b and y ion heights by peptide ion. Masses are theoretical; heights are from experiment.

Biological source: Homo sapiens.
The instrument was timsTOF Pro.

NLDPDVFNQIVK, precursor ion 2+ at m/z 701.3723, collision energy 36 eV
moz=847.504 y=100 annotation=y7 | moz=1059.583 y=68 annotation=y9 | moz=748.435 y=57 annotation=y6 | moz=962.531 y=52 annotation=y8 | moz=343.161 y=50 annotation=b3 | moz=228.134 y=46 annotation=b2 | moz=487.324 y=45 annotation=y4 | moz=601.367 y=37 annotation=y5 | moz=1174.610 y=33 annotation=y10 | moz=801.378 y=19 annotation=b7

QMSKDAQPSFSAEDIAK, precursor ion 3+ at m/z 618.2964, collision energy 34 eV
moz=532.767 y=100 annotation=y10^2+ | moz=733.373 y=89 annotation=y7 | moz=331.234 y=84 annotation=y3 | moz=661.297 y=84 annotation=b6 | moz=967.473 y=78 annotation=y9 | moz=880.441 y=66 annotation=y8 | moz=1064.526 y=63 annotation=y10 | moz=575.304 y=54 annotation=y5 | moz=646.341 y=31 annotation=y6

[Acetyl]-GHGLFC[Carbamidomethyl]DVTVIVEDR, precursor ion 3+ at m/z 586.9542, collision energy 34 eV
moz=518.257 y=100 annotation=y4 | moz=465.766 y=91 annotation=y8^2+ | moz=631.341 y=83 annotation=y5 | moz=930.525 y=77 annotation=y8 | moz=730.409 y=62 annotation=y6 | moz=829.330 y=55 annotation=b7 | moz=831.457 y=41 annotation=y7 | moz=515.227 y=40 annotation=b9^2+ | moz=523.280 y=39 annotation=y9^2+

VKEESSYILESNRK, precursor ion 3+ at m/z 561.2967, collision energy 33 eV
moz=727.860 y=100 annotation=y12^2+ | moz=746.416 y=95 annotation=y6 | moz=633.317 y=67 annotation=b11^2+ | moz=573.288 y=58 annotation=b5 | moz=660.320 y=49 annotation=b6 | moz=633.331 y=48 annotation=y5 | moz=859.500 y=43 annotation=y7 | moz=823.383 y=41 annotation=b7 | moz=357.213 y=39 annotation=b3 | moz=936.467 y=36 annotation=b8
moz=504.289 y=30 annotation=y4

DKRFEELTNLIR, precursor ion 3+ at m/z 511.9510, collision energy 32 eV
moz=515.330 y=100 annotation=y4 | moz=858.504 y=85 annotation=y7 | moz=645.862 y=83 annotation=y10^2+ | moz=401.287 y=77 annotation=y3 | moz=616.378 y=75 annotation=y5 | moz=338.674 y=74 annotation=b5^2+ | moz=729.462 y=67 annotation=y6 | moz=676.341 y=58 annotation=b5 | moz=400.230 y=43 annotation=b3 | moz=805.384 y=34 annotation=b6
moz=918.468 y=8 annotation=b7

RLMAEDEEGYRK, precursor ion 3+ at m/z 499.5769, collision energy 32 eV
moz=472.270 y=100 annotation=b4 | moz=523.299 y=98 annotation=y4 | moz=601.313 y=95 annotation=b5 | moz=401.233 y=79 annotation=b3 | moz=781.384 y=63 annotation=y6 | moz=303.214 y=61 annotation=y2 | moz=652.341 y=49 annotation=y5 | moz=270.192 y=40 annotation=b2 | moz=896.411 y=40 annotation=y7 | moz=716.340 y=33 annotation=b6
moz=1025.453 y=31 annotation=y8 | moz=845.382 y=24 annotation=b7 | moz=466.277 y=15 annotation=y3 | moz=1031.446 y=15 annotation=b9

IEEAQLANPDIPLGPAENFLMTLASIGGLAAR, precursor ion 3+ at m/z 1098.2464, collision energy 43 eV
moz=1160.646 y=100 annotation=y12 | moz=487.299 y=97 annotation=y5 | moz=372.177 y=94 annotation=b3 | moz=1050.070 y=94 annotation=y21^2+ | moz=657.404 y=77 annotation=y7 | moz=869.436 y=67 annotation=b8 | moz=815.473 y=65 annotation=y9 | moz=744.436 y=63 annotation=y8 | moz=755.393 y=44 annotation=b7 | moz=1081.516 y=44 annotation=b10
moz=928.557 y=43 annotation=y10 | moz=544.320 y=41 annotation=y6 | moz=1029.605 y=25 annotation=y11 | moz=571.272 y=21 annotation=b5

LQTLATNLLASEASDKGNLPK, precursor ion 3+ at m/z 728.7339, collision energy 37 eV
moz=972.026 y=100 annotation=y19^2+ | moz=429.738 y=81 annotation=y8^2+ | moz=721.896 y=75 annotation=y14^2+ | moz=357.250 y=64 annotation=y3 | moz=665.354 y=57 annotation=y13^2+ | moz=778.918 y=55 annotation=y15^2+ | moz=742.409 y=53 annotation=b7 | moz=864.960 y=53 annotation=y17^2+ | moz=929.505 y=50 annotation=y9 | moz=1145.580 y=48 annotation=y11
moz=829.441 y=46 annotation=y16^2+ | moz=343.198 y=42 annotation=b3 | moz=656.409 y=41 annotation=y6 | moz=1216.617 y=27 annotation=y12 | moz=242.150 y=25 annotation=b2 | moz=771.436 y=15 annotation=y7

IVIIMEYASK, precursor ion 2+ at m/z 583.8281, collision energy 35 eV
moz=597.288 y=100 annotation=y5 | moz=326.244 y=78 annotation=b3 | moz=841.412 y=75 annotation=y7 | moz=728.328 y=74 annotation=y6 | moz=439.328 y=60 annotation=b4 | moz=305.182 y=55 annotation=y3 | moz=234.145 y=54 annotation=y2 | moz=954.496 y=50 annotation=y8 | moz=468.245 y=49 annotation=y4

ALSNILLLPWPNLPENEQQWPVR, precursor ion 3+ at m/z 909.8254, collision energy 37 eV
moz=499.287 y=100 annotation=b5 | moz=896.942 y=90 annotation=y14^2+ | moz=803.902 y=76 annotation=y13^2+ | moz=1002.010 y=69 annotation=y16^2+ | moz=945.468 y=63 annotation=y15^2+ | moz=641.812 y=62 annotation=y10^2+ | moz=698.354 y=58 annotation=y11^2+ | moz=725.456 y=46 annotation=b7 | moz=1115.094 y=41 annotation=y18^2+ | moz=557.319 y=39 annotation=y4
moz=1058.552 y=37 annotation=y17^2+ | moz=343.193 y=35 annotation=y5^2+ | moz=838.540 y=27 annotation=b8 | moz=612.372 y=25 annotation=b6 | moz=1282.617 y=20 annotation=y10 | moz=1056.522 y=16 annotation=y8 | moz=942.479 y=14 annotation=y7 | moz=1121.672 y=7 annotation=b10